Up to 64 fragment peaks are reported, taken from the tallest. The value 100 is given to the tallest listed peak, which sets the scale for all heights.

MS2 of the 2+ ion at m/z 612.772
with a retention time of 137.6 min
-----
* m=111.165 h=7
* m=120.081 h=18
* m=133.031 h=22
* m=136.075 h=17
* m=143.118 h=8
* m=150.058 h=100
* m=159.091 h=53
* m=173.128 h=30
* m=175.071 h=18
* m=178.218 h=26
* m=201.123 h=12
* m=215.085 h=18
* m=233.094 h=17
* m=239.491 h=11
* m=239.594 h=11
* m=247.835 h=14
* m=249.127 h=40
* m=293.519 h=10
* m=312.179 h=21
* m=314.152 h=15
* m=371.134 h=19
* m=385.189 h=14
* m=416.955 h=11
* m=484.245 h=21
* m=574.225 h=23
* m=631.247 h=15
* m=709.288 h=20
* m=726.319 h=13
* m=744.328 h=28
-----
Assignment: DSWNAGIMTVM, 99%
Modified residues: none
Chemical formula: C52H81N13O17S2
Share of listed intensity explained: 61%
Cleavages seen: 5 of 10
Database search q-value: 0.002
Protein match: MICOS complex subunit MIC13 (MICOS13, Q5XKP0)
Order not shown by the fragments: D1-A5, M8-T9
Labelled peaks:
m/z 150.06: y1
m/z 159.09: imm. W
m/z 173.13: int TV-CO
m/z 175.07: a2
m/z 201.12: int TV
m/z 215.09: int MT-H2O
m/z 233.09: int MT
m/z 249.13: y2
m/z 371.13: b3-H2O
m/z 574.23: b5
m/z 631.25: b6
m/z 726.32: b7-H2O
m/z 744.33: b7

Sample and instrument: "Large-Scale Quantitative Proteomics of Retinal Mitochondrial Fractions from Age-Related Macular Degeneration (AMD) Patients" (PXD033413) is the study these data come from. Species: Homo sapiens. Sample conditions: material: retinal pigment epithelium, organelle-enriched fraction; clinical group: no AMD (Minnesota Grading System stage 1). Peptides were produced with trypsin as the protease. Analysis was carried out on Orbitrap Fusion Lumos.